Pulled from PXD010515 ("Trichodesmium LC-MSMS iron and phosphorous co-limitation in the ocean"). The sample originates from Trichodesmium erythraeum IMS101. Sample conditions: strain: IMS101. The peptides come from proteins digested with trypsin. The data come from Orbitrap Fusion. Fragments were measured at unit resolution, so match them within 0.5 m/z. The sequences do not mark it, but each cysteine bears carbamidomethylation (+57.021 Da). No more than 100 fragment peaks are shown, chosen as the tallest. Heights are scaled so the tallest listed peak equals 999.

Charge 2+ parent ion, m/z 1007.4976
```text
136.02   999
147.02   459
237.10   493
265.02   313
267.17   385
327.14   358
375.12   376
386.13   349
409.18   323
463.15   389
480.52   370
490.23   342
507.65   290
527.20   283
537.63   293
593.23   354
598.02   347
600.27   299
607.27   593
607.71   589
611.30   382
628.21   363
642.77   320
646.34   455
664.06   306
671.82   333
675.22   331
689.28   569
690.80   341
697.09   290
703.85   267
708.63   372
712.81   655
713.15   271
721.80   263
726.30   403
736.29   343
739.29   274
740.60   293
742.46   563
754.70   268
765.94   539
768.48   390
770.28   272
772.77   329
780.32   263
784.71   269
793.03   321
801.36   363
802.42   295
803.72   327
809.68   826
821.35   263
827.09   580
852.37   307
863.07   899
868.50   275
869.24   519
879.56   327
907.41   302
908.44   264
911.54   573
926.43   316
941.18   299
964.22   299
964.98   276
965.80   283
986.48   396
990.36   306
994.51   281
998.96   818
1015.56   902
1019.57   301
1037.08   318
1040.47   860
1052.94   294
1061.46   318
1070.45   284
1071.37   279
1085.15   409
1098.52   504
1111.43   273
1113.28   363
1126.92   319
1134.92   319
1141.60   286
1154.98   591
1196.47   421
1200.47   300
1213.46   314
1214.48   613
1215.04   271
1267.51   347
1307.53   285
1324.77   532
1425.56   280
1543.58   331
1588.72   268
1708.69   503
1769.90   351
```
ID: QRETINENLDAGTYYVK (prob. 99%)
PTMs: none
Molecular formula: C87H136N24O31
Precursor mass error: +0.2 ppm
Explained intensity: 16%
Bond coverage: 7 of 16
Protein match: Peptidase-like (Tery_1892, Q114C6)
Location: 449-465
Residues whose order the peaks leave open: Q1-I5, E7-L9, A11-T13, Y15-V16
Fragment annotation: 136.02 immonium Y, 742.46 b(6), 1098.52 b(9), 147.02 y(1), 267.17 b(2)-H2O, 611.30 b(5)-NH3, 801.36 y(7), 628.21 b(5), 386.13 a(3), 409.18 y(3), 1213.46 b(10), 600.27 a(5), 1070.45 a(9), 1425.56 b(13)-NH3, 1588.72 b(14)-NH3, 721.80 b(13) 2+